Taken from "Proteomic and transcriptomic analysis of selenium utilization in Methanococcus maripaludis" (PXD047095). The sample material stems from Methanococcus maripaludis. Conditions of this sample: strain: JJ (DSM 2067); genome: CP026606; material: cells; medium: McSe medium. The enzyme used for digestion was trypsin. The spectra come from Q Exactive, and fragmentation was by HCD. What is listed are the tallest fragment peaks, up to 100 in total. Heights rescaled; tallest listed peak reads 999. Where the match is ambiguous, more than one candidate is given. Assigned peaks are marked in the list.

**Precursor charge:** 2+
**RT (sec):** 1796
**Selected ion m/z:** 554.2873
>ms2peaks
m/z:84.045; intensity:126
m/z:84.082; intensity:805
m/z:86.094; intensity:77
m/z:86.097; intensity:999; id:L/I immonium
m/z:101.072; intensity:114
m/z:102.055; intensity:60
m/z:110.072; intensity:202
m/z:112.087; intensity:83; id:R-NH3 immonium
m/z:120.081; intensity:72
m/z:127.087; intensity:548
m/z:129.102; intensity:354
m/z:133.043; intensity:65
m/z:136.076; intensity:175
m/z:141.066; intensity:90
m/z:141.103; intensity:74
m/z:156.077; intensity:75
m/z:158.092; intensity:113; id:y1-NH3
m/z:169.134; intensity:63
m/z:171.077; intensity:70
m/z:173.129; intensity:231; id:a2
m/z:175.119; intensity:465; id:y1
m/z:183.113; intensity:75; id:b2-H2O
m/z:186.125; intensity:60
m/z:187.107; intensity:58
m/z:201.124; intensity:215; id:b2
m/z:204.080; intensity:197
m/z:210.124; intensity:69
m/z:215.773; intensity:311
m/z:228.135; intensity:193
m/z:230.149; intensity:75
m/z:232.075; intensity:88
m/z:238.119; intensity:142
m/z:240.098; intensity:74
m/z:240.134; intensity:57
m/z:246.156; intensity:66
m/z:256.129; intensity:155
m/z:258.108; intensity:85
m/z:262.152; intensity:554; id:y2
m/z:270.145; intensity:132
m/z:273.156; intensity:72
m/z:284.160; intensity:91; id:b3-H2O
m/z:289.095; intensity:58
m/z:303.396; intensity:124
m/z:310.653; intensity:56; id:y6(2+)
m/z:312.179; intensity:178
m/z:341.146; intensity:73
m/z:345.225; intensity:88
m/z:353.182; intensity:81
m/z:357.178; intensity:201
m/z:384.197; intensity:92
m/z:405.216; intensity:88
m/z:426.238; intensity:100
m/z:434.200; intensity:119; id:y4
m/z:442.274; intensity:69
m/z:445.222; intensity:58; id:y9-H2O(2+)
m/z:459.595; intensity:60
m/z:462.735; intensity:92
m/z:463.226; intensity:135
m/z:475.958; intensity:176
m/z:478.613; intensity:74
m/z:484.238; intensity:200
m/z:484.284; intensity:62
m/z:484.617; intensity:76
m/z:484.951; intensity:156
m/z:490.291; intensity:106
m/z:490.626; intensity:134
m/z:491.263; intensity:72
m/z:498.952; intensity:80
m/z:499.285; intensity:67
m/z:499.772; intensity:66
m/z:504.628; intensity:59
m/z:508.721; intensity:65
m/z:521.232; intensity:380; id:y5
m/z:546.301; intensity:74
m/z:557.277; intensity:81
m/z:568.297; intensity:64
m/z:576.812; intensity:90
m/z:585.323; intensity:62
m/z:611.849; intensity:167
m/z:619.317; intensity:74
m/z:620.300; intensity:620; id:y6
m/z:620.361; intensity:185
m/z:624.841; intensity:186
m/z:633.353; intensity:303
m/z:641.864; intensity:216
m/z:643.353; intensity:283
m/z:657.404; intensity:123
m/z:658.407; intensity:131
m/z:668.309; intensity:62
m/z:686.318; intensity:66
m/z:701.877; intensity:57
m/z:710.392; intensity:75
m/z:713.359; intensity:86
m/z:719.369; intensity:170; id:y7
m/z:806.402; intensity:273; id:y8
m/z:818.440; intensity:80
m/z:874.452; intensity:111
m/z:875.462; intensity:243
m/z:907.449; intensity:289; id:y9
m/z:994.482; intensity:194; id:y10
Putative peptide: ISTSVVSGN[Deamidated]SR, 0.99
PTMs: deamidation on N9 | Formula: C44H78N14O19 | Error: +3.0 ppm | Matched intensity: 32% | Cleavages seen: 9 of 10 | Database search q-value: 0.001 | Measured neutral mass: 1106.560 Da